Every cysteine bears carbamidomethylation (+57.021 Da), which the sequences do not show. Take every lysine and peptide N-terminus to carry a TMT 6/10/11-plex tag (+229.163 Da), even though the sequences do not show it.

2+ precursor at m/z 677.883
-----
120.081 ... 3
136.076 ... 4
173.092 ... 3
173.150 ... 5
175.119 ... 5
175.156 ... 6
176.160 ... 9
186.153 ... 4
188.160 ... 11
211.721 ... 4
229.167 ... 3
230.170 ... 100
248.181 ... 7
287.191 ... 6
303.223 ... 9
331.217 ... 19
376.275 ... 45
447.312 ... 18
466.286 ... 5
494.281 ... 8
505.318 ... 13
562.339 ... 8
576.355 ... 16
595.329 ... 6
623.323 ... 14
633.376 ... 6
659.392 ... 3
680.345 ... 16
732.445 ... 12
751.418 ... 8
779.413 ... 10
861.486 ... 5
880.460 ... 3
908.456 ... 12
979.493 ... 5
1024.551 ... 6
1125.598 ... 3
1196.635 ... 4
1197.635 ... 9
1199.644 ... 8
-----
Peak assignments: immonium Y (136.08) | whole tag (230.17) | a1 (303.22) | b1 (331.22) | y1 (376.28) | y2 (447.31) | a2 (466.29) | b2 (494.28) | y3 (576.36) | a3 (595.33) | b3 (623.32) | b4 (680.35) | y5 (732.45) | a5 (751.42) | b5 (779.41) | y6 (861.49) | a6 (880.46) | b6 (908.46) | b7 (979.49) | y7 (1024.55)
Candidate: TYEGVEAK - very high
PTMs: only the fixed ones
Theoretical neutral mass: 1353.7546 Da
Explained intensity: 73%
Backbone bonds with an ion: 7 of 7
From protein: Fatty acid-binding protein, intestinal (Fabp2, P55050)
Position in protein: 119-126
Specificity: one end was not made by the enzyme
Order not fixed by the main ion series: none

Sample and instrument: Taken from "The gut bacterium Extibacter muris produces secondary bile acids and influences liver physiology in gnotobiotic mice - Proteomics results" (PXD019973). Taxonomy: Mus musculus. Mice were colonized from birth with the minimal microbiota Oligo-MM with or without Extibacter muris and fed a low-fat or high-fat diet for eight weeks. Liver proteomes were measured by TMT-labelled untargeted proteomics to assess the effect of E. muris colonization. Liver lysed in urea/CHAPS buffer, desalted, TMT-10-plex labelled; nano-UPLC (C18, 150 min gradient) on Q Exactive HF; search against mouse UniProt in ProteomeDiscoverer 2.2. Conditions of this sample: material: liver. The sample was digested using trypsin. Instrument | Q Exactive HF.